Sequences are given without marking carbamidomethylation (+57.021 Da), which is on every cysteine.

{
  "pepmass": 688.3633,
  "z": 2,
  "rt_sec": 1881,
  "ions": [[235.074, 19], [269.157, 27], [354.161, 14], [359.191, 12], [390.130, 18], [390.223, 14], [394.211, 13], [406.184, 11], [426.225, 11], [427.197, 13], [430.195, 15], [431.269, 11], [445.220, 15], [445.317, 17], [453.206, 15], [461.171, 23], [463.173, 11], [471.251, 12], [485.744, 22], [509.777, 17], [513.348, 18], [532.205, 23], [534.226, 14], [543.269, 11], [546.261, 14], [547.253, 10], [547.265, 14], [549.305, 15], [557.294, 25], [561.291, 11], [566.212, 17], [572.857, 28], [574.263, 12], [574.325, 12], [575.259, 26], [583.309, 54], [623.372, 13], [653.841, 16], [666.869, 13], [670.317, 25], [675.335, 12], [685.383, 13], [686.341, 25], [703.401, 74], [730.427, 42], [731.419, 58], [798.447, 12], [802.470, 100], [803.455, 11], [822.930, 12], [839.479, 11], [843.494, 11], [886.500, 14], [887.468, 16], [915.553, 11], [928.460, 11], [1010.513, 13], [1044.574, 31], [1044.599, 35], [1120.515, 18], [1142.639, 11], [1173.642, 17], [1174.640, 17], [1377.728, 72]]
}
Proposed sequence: AMEELVEEGKIK [99%]
PTMs: none; Formula: C59H102N14O21S; Precursor mass error: +4.1 ppm; Matched intensity: 23%; Cleavages seen: 6 of 11; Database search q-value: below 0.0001; Protein: Aldo/keto reductase (D1632_09640, A0A3M7LCY4)
Peak labels:
y4: 445.317
b4: 461.171
int EELV: 471.251
y6: 703.401
y7: 802.470
y8: 915.553
y9: 1044.599
y10: 1173.642
y10 M+1: 1174.640

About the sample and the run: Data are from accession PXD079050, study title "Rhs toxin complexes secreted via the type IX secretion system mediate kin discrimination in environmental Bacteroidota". Derived from Chryseobacterium nematophagum. Sample details: material: culture supernatant (secreted proteins); genotype: wild type; time: overnight culture; extract: TCA precipitation. The peptides result from digestion with trypsin. Instrument used: timsTOF HT.